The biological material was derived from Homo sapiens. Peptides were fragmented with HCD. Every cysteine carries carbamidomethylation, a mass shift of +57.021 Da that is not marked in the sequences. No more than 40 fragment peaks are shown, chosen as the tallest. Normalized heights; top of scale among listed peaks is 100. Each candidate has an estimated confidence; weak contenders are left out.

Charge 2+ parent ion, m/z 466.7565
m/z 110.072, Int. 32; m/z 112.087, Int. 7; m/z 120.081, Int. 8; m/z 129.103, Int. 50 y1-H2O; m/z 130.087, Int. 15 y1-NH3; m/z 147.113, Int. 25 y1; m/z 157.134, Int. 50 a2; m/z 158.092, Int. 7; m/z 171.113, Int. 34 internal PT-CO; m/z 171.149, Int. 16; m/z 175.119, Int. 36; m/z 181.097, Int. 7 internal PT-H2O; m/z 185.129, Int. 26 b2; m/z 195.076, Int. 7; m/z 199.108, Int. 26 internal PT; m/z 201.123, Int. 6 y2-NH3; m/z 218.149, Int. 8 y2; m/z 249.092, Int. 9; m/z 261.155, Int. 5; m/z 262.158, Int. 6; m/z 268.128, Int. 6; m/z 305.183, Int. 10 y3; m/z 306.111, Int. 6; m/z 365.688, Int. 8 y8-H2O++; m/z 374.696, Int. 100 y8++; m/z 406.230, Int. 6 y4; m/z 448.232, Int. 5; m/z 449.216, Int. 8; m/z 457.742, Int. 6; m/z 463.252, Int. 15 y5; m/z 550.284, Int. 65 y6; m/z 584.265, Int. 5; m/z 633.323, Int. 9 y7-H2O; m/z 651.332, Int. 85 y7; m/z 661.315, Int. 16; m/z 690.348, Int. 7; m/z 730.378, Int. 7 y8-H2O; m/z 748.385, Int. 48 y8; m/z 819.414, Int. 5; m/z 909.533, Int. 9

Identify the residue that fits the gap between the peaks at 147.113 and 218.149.
gap=71.036; residue=alanine (A); residue mass=71.037

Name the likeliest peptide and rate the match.
1) LAPTSGTSAK (very strong)

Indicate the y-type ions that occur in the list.
y1, y2, y3, y4, y5, y6, y7 and y8.

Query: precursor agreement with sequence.
Expected m/z 466.7560; deviation +1.1 ppm.

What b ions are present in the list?
b2.

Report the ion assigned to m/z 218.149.
m/z 218.149 corresponds to y2, i.e. the last 2 residues (AK), charge 1+.